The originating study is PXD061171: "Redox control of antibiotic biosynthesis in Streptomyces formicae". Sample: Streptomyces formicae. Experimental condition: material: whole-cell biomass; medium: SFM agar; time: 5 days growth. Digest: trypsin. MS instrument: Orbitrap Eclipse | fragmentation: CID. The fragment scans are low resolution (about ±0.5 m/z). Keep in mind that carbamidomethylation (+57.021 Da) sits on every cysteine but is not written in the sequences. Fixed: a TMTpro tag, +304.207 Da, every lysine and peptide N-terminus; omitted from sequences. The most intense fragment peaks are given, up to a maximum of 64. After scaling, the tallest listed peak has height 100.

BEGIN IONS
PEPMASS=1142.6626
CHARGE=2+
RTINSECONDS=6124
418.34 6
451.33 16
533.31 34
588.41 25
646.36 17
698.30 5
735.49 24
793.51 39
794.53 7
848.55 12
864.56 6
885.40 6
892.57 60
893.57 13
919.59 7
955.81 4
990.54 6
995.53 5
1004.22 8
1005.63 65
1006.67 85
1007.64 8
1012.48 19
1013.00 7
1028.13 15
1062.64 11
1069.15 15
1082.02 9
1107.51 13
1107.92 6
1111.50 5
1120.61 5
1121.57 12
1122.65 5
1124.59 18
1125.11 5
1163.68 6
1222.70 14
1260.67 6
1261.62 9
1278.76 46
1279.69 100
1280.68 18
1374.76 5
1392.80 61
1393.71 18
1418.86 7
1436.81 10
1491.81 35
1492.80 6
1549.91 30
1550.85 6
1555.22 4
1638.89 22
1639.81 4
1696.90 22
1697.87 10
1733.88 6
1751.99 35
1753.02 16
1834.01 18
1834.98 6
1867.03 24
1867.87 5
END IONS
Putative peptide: LDLFVIGTDSALFHK
Assignment confidence: firm, 99%
Modifications: only the fixed ones; Monoisotopic mass: 2283.3124 Da; Precursor mass error: -0.8 ppm; Explained intensity: 86%; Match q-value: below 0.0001; Protein: Putative sialidase (KY5_7050c, A0A291QKH3); Precursor neutral mass: 2283.311 Da; Stretches of unproven order: none
Ion assignments: 418.34 is b1 | 451.33 is y1 | 533.31 is b2 | 588.41 is y2 | 646.36 is b3 | 735.49 is y3 | 793.51 is b4 | 794.53 is b4 iso1 | 848.55 is y4 | 864.56 is a5 | 892.57 is b5 | 893.57 is b5 iso1 | 919.59 is y5 | 1005.63 is b6 | 1006.67 is y6 | 1007.64 is y6 iso1 | 1062.64 is b7 | 1121.57 is y7 | 1122.65 is y7 iso1 | 1163.68 is b8 | 1222.70 is y8 | 1260.67 is b9-H2O | 1278.76 is b9 | 1279.69 is y9 | 1280.68 is y9 iso1 | 1374.76 is y10-H2O | 1392.80 is y10 | 1393.71 is y10 iso1 | 1418.86 is b11-H2O | 1436.81 is b11 | 1491.81 is y11 | 1492.80 is y11 iso1 | 1549.91 is b12 | 1550.85 is b12 iso1 | 1638.89 is y12 | 1639.81 is y12 iso1 | 1696.90 is b13 | 1697.87 is b13 iso1 | 1733.88 is y13-H2O | 1751.99 is y13 | 1753.02 is y13 iso1 | 1834.01 is b14 | 1834.98 is b14 iso1 | 1867.03 is y14 | 1867.87 is y14 iso1